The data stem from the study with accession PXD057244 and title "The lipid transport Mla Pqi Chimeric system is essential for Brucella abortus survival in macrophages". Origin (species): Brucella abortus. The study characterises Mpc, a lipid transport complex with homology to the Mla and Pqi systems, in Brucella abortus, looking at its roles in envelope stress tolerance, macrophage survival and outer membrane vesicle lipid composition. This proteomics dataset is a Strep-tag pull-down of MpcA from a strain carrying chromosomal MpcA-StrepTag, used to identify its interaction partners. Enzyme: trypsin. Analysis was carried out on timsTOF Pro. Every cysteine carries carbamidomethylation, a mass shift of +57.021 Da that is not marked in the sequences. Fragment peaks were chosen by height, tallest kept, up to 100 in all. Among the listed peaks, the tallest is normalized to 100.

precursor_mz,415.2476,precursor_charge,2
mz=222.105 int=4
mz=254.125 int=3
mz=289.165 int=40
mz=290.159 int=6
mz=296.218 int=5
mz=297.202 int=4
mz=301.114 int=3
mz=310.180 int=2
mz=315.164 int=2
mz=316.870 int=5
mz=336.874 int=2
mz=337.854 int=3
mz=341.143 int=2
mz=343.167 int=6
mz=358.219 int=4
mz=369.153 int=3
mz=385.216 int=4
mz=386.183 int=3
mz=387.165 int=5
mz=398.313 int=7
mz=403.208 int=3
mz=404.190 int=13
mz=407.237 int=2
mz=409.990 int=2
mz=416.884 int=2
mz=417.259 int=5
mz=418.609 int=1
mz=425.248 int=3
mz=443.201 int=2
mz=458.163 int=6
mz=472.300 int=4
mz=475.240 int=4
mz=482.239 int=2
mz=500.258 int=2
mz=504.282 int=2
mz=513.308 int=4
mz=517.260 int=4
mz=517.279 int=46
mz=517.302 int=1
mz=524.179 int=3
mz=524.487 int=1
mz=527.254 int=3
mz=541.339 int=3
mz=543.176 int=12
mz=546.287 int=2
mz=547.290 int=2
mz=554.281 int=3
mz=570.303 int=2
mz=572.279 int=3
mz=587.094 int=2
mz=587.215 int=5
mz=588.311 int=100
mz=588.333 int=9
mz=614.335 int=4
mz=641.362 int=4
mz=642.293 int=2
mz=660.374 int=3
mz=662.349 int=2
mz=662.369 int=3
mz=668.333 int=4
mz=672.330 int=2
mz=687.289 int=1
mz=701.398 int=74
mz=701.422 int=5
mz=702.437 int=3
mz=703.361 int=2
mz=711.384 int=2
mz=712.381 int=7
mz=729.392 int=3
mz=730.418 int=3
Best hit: KLALN[Deamidated]GGR
How sure: 0.99
Chemical formula: C35H64N12O11; Theoretical neutral mass: 828.4818 Da; Explained intensity: 58%; Backbone bonds with an ion: 5 of 7; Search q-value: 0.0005; Taxon: Brucella abortus; Precursor neutral mass: 828.481 Da; Stretches of unproven order: G6-R8
Labelled peaks: [(289.17, "y3"), (404.19, "y4"), (517.28, "y5"), (588.31, "y6"), (701.40, "y7"), (541.34, "b5"), (386.18, "y4-H2O"), (387.17, "y4-NH3"), (500.26, "y5-NH3")]